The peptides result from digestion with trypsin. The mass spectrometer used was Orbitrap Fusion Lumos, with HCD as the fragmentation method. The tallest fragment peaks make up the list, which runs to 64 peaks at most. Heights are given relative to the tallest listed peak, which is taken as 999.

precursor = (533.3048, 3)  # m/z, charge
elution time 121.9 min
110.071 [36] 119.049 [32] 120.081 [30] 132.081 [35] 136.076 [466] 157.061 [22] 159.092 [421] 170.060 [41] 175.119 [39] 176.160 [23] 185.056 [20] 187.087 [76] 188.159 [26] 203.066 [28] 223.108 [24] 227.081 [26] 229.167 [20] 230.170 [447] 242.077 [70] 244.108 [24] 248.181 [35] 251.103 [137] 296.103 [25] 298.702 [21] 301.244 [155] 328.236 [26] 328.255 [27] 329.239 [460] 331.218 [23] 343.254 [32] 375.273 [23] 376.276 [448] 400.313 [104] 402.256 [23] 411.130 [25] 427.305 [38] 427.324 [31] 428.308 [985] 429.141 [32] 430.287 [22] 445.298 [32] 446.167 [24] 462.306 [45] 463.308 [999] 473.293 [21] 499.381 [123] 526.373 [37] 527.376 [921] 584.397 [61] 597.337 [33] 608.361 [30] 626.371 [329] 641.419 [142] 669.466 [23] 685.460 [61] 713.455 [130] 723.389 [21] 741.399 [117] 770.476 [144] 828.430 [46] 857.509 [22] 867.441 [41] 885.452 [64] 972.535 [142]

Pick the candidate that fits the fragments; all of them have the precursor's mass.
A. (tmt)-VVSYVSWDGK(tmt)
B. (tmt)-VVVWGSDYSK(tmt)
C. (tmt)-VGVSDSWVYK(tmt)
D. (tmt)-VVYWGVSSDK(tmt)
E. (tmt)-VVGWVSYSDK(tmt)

B

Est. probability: 99%
Assigned peaks: 463.31 y2, 428.31 b2, 527.38 b3, 136.08 imm. Y, 329.24 b1, 376.28 y1, 230.17 intact tag, 159.09 imm. W, 626.37 y3, 301.24 a1, 770.48 b5, 972.54 b7, 251.10 internal YS, 713.46 b4, 499.38 a3, 741.40 y4, 400.31 a2, 885.45 y6, 685.46 a4, 828.43 y5, 867.44 y6-H2O, 445.30 y2-H2O, 608.36 y3-H2O, 203.07 internal SD, 244.11 internal WG, 446.17 internal WGSD, 223.11 internal YS-CO, 857.51 b6, 723.39 y4-H2O, 185.06 internal SD-H2O